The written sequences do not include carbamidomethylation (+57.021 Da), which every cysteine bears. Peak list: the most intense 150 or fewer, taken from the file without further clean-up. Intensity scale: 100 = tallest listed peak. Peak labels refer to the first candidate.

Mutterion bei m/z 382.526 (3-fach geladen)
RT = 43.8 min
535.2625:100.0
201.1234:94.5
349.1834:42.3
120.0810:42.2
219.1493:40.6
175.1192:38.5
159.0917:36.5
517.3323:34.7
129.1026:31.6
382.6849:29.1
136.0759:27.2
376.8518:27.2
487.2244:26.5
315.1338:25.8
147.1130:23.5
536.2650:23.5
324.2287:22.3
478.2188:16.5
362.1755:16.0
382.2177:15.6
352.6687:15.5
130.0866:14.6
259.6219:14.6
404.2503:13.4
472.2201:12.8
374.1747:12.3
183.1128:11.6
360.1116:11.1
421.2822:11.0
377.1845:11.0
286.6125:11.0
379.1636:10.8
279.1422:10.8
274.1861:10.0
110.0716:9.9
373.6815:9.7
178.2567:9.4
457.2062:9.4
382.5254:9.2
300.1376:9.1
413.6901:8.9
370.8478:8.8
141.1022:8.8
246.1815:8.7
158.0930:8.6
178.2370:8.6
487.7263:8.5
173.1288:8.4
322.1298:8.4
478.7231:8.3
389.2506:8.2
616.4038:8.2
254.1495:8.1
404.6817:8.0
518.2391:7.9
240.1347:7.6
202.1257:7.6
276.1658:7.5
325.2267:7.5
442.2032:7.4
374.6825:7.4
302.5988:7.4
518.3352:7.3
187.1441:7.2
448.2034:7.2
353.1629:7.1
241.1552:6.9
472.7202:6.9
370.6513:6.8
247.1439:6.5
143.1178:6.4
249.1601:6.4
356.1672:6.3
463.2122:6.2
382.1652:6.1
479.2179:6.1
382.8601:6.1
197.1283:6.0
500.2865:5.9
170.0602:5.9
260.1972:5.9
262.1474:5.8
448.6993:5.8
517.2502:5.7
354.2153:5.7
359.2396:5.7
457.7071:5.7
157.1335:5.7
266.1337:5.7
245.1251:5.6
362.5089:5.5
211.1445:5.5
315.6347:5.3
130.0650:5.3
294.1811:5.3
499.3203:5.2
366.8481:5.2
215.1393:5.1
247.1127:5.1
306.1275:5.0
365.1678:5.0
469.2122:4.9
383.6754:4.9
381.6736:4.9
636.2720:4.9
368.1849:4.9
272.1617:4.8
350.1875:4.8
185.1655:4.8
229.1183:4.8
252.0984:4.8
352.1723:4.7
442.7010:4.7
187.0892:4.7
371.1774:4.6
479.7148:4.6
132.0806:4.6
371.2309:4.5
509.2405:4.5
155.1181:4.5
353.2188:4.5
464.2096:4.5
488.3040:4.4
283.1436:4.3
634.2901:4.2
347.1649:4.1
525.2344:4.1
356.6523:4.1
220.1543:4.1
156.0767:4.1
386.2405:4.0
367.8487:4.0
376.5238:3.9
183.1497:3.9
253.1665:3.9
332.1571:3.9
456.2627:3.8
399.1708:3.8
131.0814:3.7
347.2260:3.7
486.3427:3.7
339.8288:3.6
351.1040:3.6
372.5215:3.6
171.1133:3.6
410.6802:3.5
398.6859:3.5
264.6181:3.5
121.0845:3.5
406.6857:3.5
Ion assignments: y1 at 175.1192, y3 at 389.2506, y8++ at 509.2405, y8+++ at 339.8288, b5++ at 315.1338, b6++ at 379.1636, y1-NH3 at 158.0930, y4-NH3 at 500.2865, b5-H2O++ at 306.1275, b6-NH3++ at 370.6513, precursor-H2O+++ at 376.5238, precursor-NH3+++ at 376.8518, precursor+++ at 382.5254, immonium F at 120.0810, immonium F 13C at 121.0845, b5++ 13C at 315.6347, precursor-NH3+++ 13C at 377.1845, precursor+++ 13C at 382.8601
Candidates, best first:
- KFSLDQITR + a calcium ion in place of two protons (+37.947 Da) (site open) - 0.45
Precursor neutral mass: 1144.556 Da

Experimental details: Taxonomy: Moorella thermoacetica ATCC 39073. Conditions of this sample: strain: ATCC 39073. The protein sample was treated with trypsin for digestion. Instrument used: Orbitrap Fusion Lumos. Fragmentation used: HCD.